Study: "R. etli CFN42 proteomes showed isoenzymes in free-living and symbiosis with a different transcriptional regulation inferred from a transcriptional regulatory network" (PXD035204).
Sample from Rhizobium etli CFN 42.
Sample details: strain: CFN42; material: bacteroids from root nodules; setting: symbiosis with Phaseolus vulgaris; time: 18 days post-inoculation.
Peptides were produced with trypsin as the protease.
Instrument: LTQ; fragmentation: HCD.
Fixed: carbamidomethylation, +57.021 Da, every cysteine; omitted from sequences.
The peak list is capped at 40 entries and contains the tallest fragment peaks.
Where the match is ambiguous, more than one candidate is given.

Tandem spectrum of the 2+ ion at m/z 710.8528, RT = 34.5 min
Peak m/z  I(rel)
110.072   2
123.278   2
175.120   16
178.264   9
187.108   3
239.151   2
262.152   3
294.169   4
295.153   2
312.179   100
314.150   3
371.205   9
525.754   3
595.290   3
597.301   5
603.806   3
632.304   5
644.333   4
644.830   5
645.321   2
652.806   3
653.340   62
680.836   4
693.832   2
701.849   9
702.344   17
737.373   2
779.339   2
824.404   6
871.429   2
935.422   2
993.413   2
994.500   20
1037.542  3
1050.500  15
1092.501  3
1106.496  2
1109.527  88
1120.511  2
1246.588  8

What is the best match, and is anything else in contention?
DVRPESPVNDHR
ID confidence: 99%

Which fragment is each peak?
immonium H 110.072, y1+ 175.120, a2+ 187.108, y2-H2O+ 294.169, y2-NH3+ 295.153, y2+ 312.179, b3+ 371.205, y9++ 525.754, y10-NH3++ 595.290, b5+ 597.301, y10++ 603.806, y11-H2O++ 644.333, y11-NH3++ 644.830, y11++ 653.340, p-H2O++ 701.849, p-NH3++ 702.344, y6+ 737.373, y7+ 824.404, b9+ 994.500, y9+ 1050.500, b10-NH3+ 1092.501, b10+ 1109.527, b11+ 1246.588

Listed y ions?
y1, y2, y6, y7, y9, y10 and y11.